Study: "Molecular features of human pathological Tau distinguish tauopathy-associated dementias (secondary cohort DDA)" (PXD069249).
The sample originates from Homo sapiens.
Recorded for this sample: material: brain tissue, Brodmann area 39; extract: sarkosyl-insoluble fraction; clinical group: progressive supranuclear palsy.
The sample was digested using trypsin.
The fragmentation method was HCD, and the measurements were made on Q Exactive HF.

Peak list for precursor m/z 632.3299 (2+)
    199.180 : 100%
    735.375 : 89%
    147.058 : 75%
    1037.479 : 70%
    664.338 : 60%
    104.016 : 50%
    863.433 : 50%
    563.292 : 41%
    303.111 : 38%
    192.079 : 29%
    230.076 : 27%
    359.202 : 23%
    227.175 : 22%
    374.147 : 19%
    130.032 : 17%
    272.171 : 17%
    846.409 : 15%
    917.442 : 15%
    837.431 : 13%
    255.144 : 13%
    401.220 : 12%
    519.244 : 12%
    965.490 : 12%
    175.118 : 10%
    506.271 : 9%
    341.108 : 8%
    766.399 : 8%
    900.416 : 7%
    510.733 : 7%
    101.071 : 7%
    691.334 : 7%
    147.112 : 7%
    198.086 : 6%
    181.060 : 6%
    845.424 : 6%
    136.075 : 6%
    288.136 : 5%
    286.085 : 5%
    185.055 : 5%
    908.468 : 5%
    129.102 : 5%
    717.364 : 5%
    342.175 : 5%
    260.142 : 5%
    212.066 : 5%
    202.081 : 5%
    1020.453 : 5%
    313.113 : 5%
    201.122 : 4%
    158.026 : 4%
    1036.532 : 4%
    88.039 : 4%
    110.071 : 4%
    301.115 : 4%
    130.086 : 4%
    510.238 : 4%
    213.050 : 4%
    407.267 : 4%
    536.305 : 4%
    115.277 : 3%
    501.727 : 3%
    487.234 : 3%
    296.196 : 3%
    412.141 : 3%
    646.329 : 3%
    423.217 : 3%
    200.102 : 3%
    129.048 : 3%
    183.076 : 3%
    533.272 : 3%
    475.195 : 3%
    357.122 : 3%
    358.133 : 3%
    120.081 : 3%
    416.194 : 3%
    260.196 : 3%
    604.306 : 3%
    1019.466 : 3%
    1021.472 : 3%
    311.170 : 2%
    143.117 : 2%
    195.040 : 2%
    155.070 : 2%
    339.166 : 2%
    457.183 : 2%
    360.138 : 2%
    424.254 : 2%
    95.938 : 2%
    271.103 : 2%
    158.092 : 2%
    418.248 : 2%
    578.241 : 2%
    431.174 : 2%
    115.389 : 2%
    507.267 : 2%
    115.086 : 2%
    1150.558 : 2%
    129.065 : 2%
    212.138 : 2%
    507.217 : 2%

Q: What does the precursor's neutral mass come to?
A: 1262.645 Da, from (m/z − 1.00728) × 2.

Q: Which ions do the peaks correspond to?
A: y(1) +R = 175.118 | y(2) +P = 272.171 | y(3) +S = 359.202 | y(4) +F = 506.271 | y(5) +G = 563.292 | y(6) +T = 664.338 | y(7) +A = 735.375 | y(8) +Q = 863.433 | y(9) +C[Propionamide] = 1037.479 | y(9) 2+ = 519.244 | y(10) +I = 1150.558 | b(2) +LI = 227.175 | b(3) +C[Propionamide] = 401.220 | y(1)-NH3 = 158.092 | y(2)-NH3 = 255.144 | y(3)-NH3 = 342.175 | y(6)-H2O = 646.329 | y(7)-H2O = 717.364 | y(8)-H2O = 845.424 | y(8)-NH3 = 846.409 | y(8)-H2O 2+ = 423.217 | y(9)-H2O = 1019.466 | y(9)-NH3 = 1020.453 | y(9)-H2O 2+ = 510.238 | y(9)-NH3 2+ = 510.733 | a(2) = 199.180 | QA internal = 200.102 | IC[Propionamide]-CO internal = 260.142 | IC[Propionamide] internal = 288.136 | C[Propionamide]Q internal = 303.111 | C[Propionamide]QA internal = 374.147 | IC[Propionamide]Q internal = 416.194 | C[Propionamide]QAT internal = 475.195 | IC[Propionamide]QA internal = 487.234 | immonium Q = 101.071 | immonium F = 120.081

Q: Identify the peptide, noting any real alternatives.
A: LIC[Propionamide]QATGFSPR (90%)

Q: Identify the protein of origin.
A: Immunoglobulin heavy constant mu (IGHM, P01871), residues 132 to 142; the same sequence is also encoded elsewhere (other genes: 1).